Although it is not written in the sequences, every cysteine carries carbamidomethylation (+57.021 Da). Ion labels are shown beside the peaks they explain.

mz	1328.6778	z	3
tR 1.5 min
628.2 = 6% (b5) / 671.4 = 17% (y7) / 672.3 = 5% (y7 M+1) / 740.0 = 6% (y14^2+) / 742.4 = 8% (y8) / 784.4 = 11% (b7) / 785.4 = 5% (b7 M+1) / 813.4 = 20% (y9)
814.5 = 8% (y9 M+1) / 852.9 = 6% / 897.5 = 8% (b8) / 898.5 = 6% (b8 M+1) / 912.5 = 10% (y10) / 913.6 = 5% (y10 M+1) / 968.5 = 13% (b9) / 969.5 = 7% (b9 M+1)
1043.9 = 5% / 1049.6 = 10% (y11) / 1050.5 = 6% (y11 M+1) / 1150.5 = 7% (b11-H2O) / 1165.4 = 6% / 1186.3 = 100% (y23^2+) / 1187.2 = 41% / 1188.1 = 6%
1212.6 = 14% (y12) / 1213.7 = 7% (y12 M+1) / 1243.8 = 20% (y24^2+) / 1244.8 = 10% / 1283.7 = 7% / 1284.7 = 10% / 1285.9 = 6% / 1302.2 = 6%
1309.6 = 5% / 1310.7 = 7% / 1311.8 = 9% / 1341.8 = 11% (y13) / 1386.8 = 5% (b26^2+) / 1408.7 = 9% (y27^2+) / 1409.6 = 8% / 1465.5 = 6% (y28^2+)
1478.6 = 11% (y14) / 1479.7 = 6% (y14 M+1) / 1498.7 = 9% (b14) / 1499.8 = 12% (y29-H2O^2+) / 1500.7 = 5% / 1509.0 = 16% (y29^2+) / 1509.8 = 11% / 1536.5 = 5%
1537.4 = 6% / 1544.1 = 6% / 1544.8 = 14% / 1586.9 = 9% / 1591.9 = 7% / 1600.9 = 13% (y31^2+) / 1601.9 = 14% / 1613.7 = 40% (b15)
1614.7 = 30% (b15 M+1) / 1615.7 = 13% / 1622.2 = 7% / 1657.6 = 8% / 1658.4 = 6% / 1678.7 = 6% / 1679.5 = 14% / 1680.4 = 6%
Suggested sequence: TFLEHGVLASLNTDDPAVQGVDIIHEYHVAAPAAGLSR [high]
Molecular formula: C177H275N49O56; Theoretical neutral mass: 3983.0177 Da; Explained intensity: 63%; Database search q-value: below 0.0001; Observed mass: 3983.012 Da

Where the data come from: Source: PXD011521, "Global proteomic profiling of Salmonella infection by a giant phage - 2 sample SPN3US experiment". Cleavage enzyme: trypsin. For these measurements the instrument was LTQ Orbitrap Velos. MS2 resolution: low (0.5 m/z tolerance).